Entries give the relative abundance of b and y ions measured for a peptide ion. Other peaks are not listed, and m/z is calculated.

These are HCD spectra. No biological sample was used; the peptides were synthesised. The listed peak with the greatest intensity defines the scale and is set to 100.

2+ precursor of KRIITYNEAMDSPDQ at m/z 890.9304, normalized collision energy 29
1) 147.076,58.5% <y1>
2) 262.103,20.8% <y2>
3) 359.156,100.0% <y3>
4) 446.188,31.4% <y4>
5) 511.371,10.0% <b4>
6) 668.340,14.7% <b11^2>
7) 711.856,11.1% <b12^2>
8) 817.896,96.3% <b14^2>
9) 889.525,9.4% <b7>
10) 1018.568,13.2% <b8>
11) 1089.605,12.2% <b9>
12) 1220.646,11.6% <b10>
13) 1335.673,18.9% <b11>
14) 1422.705,17.5% <b12>

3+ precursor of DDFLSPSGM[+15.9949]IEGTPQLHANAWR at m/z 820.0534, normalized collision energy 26
1) 175.119,2.5% <y1>
2) 231.061,2.6% <b2>
3) 378.130,20.8% <b3>
4) 491.214,6.6% <b4>
5) 546.278,1.6% <y4>
6) 546.789,4.3% <y9^2>
7) 578.246,8.6% <b5>
8) 617.315,5.3% <y5>
9) 625.823,1.4% <y11^2>
10) 690.344,5.5% <y12^2>
11) 746.886,2.3% <y13^2>
12) 754.374,5.2% <y6>
13) 820.404,100.0% <y14^2>
14) 848.915,2.5% <y15^2>
15) 867.458,4.0% <y7>
16) 892.431,5.5% <y16^2>
17) 940.957,75.1% <y17^2>
18) 984.473,34.5% <y18^2>
19) 1041.015,6.0% <y19^2>
20) 1092.570,8.4% <y9>
21) 1250.639,1.8% <y11>
22) 1379.682,3.4% <y12>

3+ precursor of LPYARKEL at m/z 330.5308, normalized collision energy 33
1) 132.102,5.0% <y1>
2) 211.144,1.3% <b2>
3) 308.692,3.5% <y5^2>
4) 389.239,5.7% <y3>
5) 390.224,10.7% <y6^2>
6) 429.745,1.6% <b7^2>
7) 438.751,11.0% <y7^2>
8) 545.341,6.7% <y4>
9) 616.378,62.1% <y5>
10) 779.441,100.0% <y6>

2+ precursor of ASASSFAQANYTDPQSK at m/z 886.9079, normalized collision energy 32
1) 147.113,1.8% <y1>
2) 159.076,8.0% <b2>
3) 230.114,2.8% <b3>
4) 234.145,9.5% <y2>
5) 317.146,4.5% <b4>
6) 362.203,2.5% <y3>
7) 404.178,1.7% <b5>
8) 459.256,100.0% <y4>
9) 551.246,4.0% <b6>
10) 574.283,13.6% <y5>
11) 576.270,1.7% <y10^2>
12) 622.283,3.3% <b7>
13) 675.331,14.3% <y6>
14) 750.342,2.7% <b8>
15) 821.379,2.9% <b9>
16) 838.394,11.8% <y7>
17) 935.422,2.9% <b10>
18) 952.437,20.3% <y8>
19) 1023.474,27.7% <y9>
20) 1098.485,1.3% <b11>
21) 1151.533,13.7% <y10>
22) 1222.570,23.1% <y11>
23) 1369.638,7.5% <y12>
24) 1456.670,6.0% <y13>
25) 1543.702,1.9% <y14>

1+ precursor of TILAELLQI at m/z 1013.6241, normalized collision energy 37
1) 215.139,100.0% <b2>
2) 328.223,47.5% <b3>
3) 399.260,25.9% <b4>
4) 528.303,19.2% <b5>

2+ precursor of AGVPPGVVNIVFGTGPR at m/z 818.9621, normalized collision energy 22
1) 129.066,0.1% <b2>
2) 175.119,0.1% <y1>
3) 228.134,1.0% <b3>
4) 272.172,0.1% <y2>
5) 325.187,1.7% <b4>
6) 329.193,0.3% <y3>
7) 422.240,0.2% <b5>
8) 430.241,0.1% <y4>
9) 479.261,0.3% <b6>
10) 487.262,0.5% <y5>
11) 578.330,2.6% <b7>
12) 634.331,0.6% <y6>
13) 656.872,0.3% <y13^2>
14) 677.398,1.0% <b8>
15) 705.399,100.0% <y14^2>
16) 733.399,0.7% <y7>
17) 754.933,1.4% <y15^2>
18) 783.444,0.1% <y16^2>
19) 791.441,0.1% <b9>
20) 846.483,0.2% <y8>
21) 904.525,0.3% <b10>
22) 960.526,0.7% <y9>
23) 1003.594,0.3% <b11>
24) 1059.595,1.8% <y10>
25) 1150.662,0.2% <b12>
26) 1158.663,0.2% <y11>
27) 1207.683,0.1% <b13>
28) 1215.684,0.2% <y12>
29) 1308.731,0.1% <b14>
30) 1312.737,2.1% <y13>
31) 1409.790,0.9% <y14>

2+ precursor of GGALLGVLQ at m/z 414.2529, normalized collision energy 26
1) 147.076,100.0% <y1>
2) 186.087,28.9% <b3>
3) 260.160,77.2% <y2>
4) 299.171,39.7% <b4>
5) 529.334,16.6% <y5>
6) 568.345,23.3% <b7>

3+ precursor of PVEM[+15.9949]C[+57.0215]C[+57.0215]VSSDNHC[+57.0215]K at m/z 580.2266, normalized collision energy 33
1) 147.113,3.6% <y1>
2) 197.128,15.0% <b2>
3) 222.605,0.9% <y3^2>
4) 279.626,4.5% <y4^2>
5) 307.143,21.9% <y2>
6) 326.171,6.6% <b3>
7) 337.140,2.9% <y5^2>
8) 380.656,9.5% <y6^2>
9) 424.172,20.9% <y7^2>
10) 444.202,12.5% <y3>
11) 473.206,20.5% <b4>
12) 473.706,3.1% <y8^2>
13) 553.721,2.2% <y9^2>
14) 558.245,15.7% <y4>
15) 633.237,18.4% <b5>
16) 633.737,6.7% <y10^2>
17) 673.272,15.2% <y5>
18) 707.254,6.7% <y11^2>
19) 760.304,37.7% <y6>
20) 771.776,10.5% <y12^2>
21) 793.268,28.4% <b6>
22) 821.310,6.0% <y13^2>
23) 847.336,100.0% <y7>
24) 892.336,5.2% <b7>
25) 946.405,14.4% <y8>
26) 1106.435,3.3% <y9>
27) 1181.427,0.8% <b10>
28) 1266.466,3.8% <y10>

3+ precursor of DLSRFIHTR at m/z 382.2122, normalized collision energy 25
1) 175.119,20.1% <y1>
2) 207.116,10.8% <y3^2>
3) 229.118,5.6% <b2>
4) 276.167,10.0% <y2>
5) 413.226,25.2% <y3>
6) 458.759,100.0% <y7^2>
7) 472.251,4.9% <b4>
8) 515.301,10.5% <y8^2>
9) 619.320,11.0% <b5>
10) 673.378,2.1% <y5>
11) 732.404,7.4% <b6>

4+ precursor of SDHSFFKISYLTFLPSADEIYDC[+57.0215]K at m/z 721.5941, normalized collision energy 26
1) 147.113,3.6% <y1>
2) 307.143,37.5% <y2>
3) 349.663,4.2% <y5^2>
4) 422.170,21.1% <y3>
5) 585.234,70.8% <y4>
6) 599.258,100.0% <y10^2>
7) 663.330,10.6% <b11^2>
8) 698.318,33.2% <y5>
9) 713.854,38.1% <b12^2>
10) 787.388,61.8% <b13^2>
11) 827.360,14.1% <y6>
12) 843.930,57.1% <b14^2>
13) 942.387,31.4% <y7>
14) 962.473,5.4% <b8>
15) 1013.424,18.2% <y8>
16) 1029.004,5.4% <b18^2>
17) 1093.526,18.1% <b19^2>
18) 1100.456,16.5% <y9>
19) 1197.509,47.3% <y10>
20) 1686.853,9.6% <b14>

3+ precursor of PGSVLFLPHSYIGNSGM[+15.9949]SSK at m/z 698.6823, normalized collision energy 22
1) 147.113,9.9% <y1>
2) 155.081,24.3% <b2>
3) 242.114,25.5% <b3>
4) 341.182,40.6% <b4>
5) 454.266,43.4% <b5>
6) 474.769,23.3% <b9^2>
7) 518.285,13.4% <b10^2>
8) 599.816,18.7% <b11^2>
9) 601.334,24.1% <b6>
10) 656.358,33.7% <b12^2>
11) 690.814,100.0% <y13^2>
12) 714.419,21.3% <b7>
13) 726.309,9.8% <y7>
14) 747.356,32.2% <y14^2>
15) 783.330,33.4% <y8>
16) 820.891,72.9% <y15^2>
17) 877.433,70.5% <y16^2>
18) 896.414,22.5% <y9>
19) 926.967,17.0% <y17^2>
20) 970.483,39.9% <y18^2>
21) 998.993,24.1% <y19^2>

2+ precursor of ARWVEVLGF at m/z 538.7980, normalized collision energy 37
1) 166.086,78.4% <y1>
2) 223.108,49.8% <y2>
3) 228.146,6.0% <b2>
4) 336.192,2.9% <y3>
5) 414.225,2.6% <b3>
6) 513.293,8.0% <b4>
7) 642.336,100.0% <b5>
8) 741.404,71.5% <b6>
9) 854.488,30.0% <b7>
10) 911.510,22.5% <b8>

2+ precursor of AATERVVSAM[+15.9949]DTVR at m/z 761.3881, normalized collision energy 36
1) 143.081,6.2% <b2>
2) 175.119,66.5% <y1>
3) 244.129,4.4% <b3>
4) 274.187,18.7% <y2>
5) 375.235,100.0% <y3>
6) 490.262,5.2% <y4>
7) 529.273,16.6% <b5>
8) 575.306,5.6% <y10^2>
9) 727.410,15.8% <b7>
10) 795.367,5.2% <y7>
11) 885.479,15.3% <b9>
12) 894.435,13.4% <y8>
13) 993.503,15.7% <y9>
14) 1147.541,17.5% <b11>

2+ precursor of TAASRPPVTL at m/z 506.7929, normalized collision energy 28
1) 132.102,11.8% <y1>
2) 173.092,53.6% <b2>
3) 233.150,35.5% <y2>
4) 244.129,6.4% <b3>
5) 292.661,4.0% <b6^2>
6) 331.161,0.9% <b4>
7) 341.188,3.5% <b7^2>
8) 390.722,5.8% <b8^2>
9) 420.751,0.4% <y8^2>
10) 429.271,1.0% <y4>
11) 441.246,7.8% <b9^2>
12) 456.269,0.6% <y9^2>
13) 487.262,17.3% <b5>
14) 526.324,17.6% <y5>
15) 584.315,2.2% <b6>
16) 682.425,4.8% <y6>
17) 769.457,26.0% <y7>
18) 780.436,42.1% <b8>
19) 840.494,100.0% <y8>
20) 881.484,12.6% <b9>
21) 911.531,8.9% <y9>